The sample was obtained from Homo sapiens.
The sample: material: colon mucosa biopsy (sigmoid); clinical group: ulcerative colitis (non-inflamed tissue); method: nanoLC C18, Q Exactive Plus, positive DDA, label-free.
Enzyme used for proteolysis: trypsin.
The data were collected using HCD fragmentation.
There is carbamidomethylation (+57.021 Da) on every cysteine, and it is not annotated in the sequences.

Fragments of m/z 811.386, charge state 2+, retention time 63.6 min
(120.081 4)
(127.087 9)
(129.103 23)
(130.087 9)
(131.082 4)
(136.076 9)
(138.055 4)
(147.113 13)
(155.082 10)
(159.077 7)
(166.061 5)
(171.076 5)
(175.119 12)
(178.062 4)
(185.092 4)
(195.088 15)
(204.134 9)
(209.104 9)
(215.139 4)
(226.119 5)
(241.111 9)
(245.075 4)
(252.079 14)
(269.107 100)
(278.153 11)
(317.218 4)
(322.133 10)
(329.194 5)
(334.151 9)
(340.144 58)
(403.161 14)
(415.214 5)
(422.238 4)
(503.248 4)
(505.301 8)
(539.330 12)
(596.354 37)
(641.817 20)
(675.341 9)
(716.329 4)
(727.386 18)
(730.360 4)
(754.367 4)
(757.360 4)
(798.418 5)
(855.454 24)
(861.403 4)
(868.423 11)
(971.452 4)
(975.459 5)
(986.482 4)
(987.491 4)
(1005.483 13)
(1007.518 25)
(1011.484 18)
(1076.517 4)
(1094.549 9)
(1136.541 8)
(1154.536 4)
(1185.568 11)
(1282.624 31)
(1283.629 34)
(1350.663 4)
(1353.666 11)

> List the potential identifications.
MHAPPINMESVHMK (0.99)

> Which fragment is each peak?
147.113 -> y1 | 278.153 -> y2 | 415.214 -> y3 | 730.360 -> y6 | 861.403 -> y7 | 1185.568 -> y10 | 1282.624 -> y11 | 641.817 -> y11²⁺ | 1353.666 -> y12 | 269.107 -> b2 | 340.144 -> b3 | 129.103 -> y1-H2O | 130.087 -> y1-NH3 | 322.133 -> b3-H2O | 241.111 -> a2 | 422.238 -> internal-PPIN | 1283.629 -> y11 13C

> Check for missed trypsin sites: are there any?
Zero missed sites.